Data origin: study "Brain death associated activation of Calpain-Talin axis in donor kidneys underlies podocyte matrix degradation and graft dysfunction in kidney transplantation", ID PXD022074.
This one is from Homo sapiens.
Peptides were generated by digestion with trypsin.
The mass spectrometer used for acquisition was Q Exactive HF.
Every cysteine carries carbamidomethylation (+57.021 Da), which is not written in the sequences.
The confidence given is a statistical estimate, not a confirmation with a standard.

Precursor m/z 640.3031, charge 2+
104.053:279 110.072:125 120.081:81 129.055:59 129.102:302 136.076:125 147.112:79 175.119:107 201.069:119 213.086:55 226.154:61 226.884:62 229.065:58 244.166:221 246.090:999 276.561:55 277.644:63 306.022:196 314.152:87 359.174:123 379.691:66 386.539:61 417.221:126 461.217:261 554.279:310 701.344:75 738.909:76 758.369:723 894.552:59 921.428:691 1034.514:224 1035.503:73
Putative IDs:
* MNLYGFHGGQR 0.99
PTMs: none
Calculated monoisotopic mass: 1278.5928 Da
Precursor mass error: -0.9 ppm
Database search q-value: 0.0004
From protein: Tenascin-X (TNXB, P22105)
Organism: Homo sapiens
Residues whose order the peaks leave open: M1-N2, G8-Q10
Fragment assignments:
- 246.090: b2+
- 758.369: y7+
- 921.428: y8+
- 554.279: y5+
- 104.053: imm M
- 461.217: y8++
- 1034.514: y9+
- 417.221: y4+
- 136.076: imm Y
- 110.072: imm H
- 359.174: b3+
- 175.119: y1+
- 120.081: imm F
- 701.344: y6+
- 379.691: y7++
- 277.644: y5++
- 229.065: b2-NH3+